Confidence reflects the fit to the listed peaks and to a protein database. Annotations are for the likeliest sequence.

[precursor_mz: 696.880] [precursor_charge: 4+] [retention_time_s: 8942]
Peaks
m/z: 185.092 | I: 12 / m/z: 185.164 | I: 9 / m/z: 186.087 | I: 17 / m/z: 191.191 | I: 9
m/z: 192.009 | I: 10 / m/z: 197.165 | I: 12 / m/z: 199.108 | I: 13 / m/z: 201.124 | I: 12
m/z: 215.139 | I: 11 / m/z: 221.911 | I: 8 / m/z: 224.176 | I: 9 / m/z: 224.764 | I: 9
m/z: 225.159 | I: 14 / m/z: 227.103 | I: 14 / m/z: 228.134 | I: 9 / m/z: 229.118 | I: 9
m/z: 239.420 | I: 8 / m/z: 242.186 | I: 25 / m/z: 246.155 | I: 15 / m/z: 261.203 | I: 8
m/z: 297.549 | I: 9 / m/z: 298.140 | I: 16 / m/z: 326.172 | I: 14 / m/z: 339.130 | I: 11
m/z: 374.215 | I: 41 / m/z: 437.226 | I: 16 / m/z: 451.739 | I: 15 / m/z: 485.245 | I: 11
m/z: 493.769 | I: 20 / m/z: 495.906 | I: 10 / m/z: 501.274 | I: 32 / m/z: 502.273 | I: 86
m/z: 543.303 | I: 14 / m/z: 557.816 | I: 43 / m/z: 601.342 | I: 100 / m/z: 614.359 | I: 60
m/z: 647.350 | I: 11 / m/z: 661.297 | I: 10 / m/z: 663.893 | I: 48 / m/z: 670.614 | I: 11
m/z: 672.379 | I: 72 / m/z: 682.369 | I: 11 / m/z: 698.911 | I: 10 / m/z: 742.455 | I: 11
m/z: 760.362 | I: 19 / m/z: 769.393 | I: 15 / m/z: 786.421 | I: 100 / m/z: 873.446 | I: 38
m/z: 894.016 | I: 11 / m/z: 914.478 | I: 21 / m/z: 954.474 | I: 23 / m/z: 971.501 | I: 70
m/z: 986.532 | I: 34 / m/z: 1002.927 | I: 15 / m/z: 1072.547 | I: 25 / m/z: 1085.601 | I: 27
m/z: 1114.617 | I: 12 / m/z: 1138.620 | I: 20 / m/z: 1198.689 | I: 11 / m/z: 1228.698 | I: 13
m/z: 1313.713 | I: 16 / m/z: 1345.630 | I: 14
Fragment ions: 186.087 GQ internal | 199.108 PE-CO internal | 201.124 EV-CO internal | 224.176 b2-H2O | 225.159 b2-NH3 | 227.103 PE internal | 228.134 VQ internal | 229.118 EV internal | 242.186 b2 | 246.155 y2 | 298.140 PEA internal | 374.215 y3 | 451.739 b8(2+) | 485.245 y4-NH3 | 501.274 b9(2+) | 502.273 y4 | 557.816 b10(2+) | 601.342 y5 | 614.359 b11(2+) | 661.297 PEAPHE internal | 663.893 b12(2+) | 672.379 y6 | 769.393 y7-NH3 | 786.421 y7 | 914.478 y8 | 954.474 y9-NH3 | 971.501 y9 | 1072.547 y10 | 1114.617 b10
Leading candidate: KIPEAPHEVLLVLDGTTGQNAVQQAR
Estimated probability: 99%
Other contenders: none close
PTMs: none | Chemical formula: C121H202N36O39 | Explained intensity: 67% | Bond coverage: 15 of 25 | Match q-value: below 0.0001 | Observed mass: 2783.491 Da

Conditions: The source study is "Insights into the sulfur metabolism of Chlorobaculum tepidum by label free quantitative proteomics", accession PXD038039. Sample origin: Chlorobaculum tepidum TLS. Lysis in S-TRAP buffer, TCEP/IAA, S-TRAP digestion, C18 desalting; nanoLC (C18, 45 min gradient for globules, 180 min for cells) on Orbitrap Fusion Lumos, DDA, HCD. The sample: material: whole cell lysate; time: 40 hours post incubation. The proteins underwent trypsin digestion. Tandem mass spectra were obtained by HCD.